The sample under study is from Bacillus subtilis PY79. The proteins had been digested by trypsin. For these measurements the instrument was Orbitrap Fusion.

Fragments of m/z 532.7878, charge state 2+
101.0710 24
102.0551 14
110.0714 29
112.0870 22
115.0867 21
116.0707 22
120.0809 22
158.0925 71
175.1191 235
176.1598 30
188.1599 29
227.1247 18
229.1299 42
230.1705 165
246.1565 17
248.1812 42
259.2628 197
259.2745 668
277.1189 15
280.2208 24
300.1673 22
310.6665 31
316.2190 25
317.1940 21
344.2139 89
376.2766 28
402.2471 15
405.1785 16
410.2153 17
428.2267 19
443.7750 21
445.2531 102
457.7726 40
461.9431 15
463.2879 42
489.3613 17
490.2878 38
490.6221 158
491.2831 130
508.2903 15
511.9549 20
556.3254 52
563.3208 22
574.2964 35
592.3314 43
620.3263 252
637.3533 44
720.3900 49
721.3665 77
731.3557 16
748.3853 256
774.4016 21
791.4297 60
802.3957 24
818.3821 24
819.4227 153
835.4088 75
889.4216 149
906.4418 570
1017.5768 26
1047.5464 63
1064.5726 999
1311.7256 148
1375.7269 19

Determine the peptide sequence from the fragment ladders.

The neutral mass of the precursor (m/z 532.7878, 2+) is 1063.561 Da.

Start at 19.018 (water plus a proton) and follow the y series from the C-terminus:
y1 175.1191: +156.1013 = R
y2 246.1565: +71.0374 = A
y3 317.1940: +71.0375 = A
y4 445.2531: +128.0591 = Q
y5 574.2964: +129.0433 = E
y6 721.3665: +147.0701 = F
Step from the last y ion to MH+: 343.20 = N with the terminal +229.16

Here is the b series, read from the N-terminus and starting from a proton (1.007):
b1 344.2139: +343.2066 = N with the terminal +229.16
b2 491.2831: +147.0692 = F
b3 620.3263: +129.0432 = E
b4 748.3853: +128.0590 = Q
b5 819.4227: +71.0374 = A
End of the b ladder to MH+ - H2O: 227.14 = a gap, perhaps A + R, or L/I + N, or Q + V

(tmt)-NFEQAAR is the matched peptide, and its calculated mass is 1063.561 Da.

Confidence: very high, 99%
Fragment matches: 175.1191 [y1], 246.1565 [y2], 317.1940 [y3], 445.2531 [y4], 574.2964 [y5], 721.3665 [y6], 344.2139 [b1], 491.2831 [b2], 620.3263 [b3], 748.3853 [b4], 819.4227 [b5], 158.0925 [y1-NH3], 229.1299 [y2-NH3], 300.1673 [y3-NH3], 428.2267 [y4-NH3], 731.3557 [b4-NH3], 802.3957 [b5-NH3], 316.2190 [a1], 463.2879 [a2], 592.3314 [a3], 720.3900 [a4], 791.4297 [a5], 1064.5726 [parent], 405.1785 [internal-FEQ], 101.0710 [immonium Q], 102.0551 [immonium E], 112.0870 [immonium R-NH3], 120.0809 [immonium F], 230.1705 [tag ion]